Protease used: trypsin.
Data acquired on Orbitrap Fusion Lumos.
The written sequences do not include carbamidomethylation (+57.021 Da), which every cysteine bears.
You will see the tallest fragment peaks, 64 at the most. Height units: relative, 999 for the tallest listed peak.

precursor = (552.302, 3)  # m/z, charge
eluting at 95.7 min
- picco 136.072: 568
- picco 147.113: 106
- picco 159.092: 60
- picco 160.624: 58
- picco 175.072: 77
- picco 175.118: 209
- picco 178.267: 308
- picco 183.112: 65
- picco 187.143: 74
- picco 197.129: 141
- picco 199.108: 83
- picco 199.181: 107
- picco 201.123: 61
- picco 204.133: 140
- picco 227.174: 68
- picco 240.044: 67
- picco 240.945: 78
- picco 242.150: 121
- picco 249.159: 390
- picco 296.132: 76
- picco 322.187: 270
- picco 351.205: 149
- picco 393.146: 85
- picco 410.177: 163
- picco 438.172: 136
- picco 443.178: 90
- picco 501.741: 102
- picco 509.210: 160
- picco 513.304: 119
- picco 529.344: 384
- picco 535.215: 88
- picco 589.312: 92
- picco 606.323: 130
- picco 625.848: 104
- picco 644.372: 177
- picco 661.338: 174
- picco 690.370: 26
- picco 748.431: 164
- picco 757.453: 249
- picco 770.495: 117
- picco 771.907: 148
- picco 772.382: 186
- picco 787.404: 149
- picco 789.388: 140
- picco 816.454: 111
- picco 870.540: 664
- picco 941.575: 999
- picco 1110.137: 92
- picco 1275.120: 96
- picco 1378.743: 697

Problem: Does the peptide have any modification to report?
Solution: No modifications to list.

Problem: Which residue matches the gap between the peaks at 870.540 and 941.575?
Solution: Peak-to-peak difference 71.035; matches alanine (A), residue mass 71.037.

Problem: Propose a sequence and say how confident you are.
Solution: LYGADGHALIDLLQR
Estimated probability: 0.99

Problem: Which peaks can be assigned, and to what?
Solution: 175.118 = y1+, 529.344 = y4+, 644.372 = y5+, 757.453 = y6+, 870.540 = y7+, 941.575 = y8+, 625.848 = y11++, 1378.743 = y13+, 249.159 = a2+, 199.181 = LI-CO internal, 227.174 = LI internal, 242.150 = LQ internal, 322.187 = HAL internal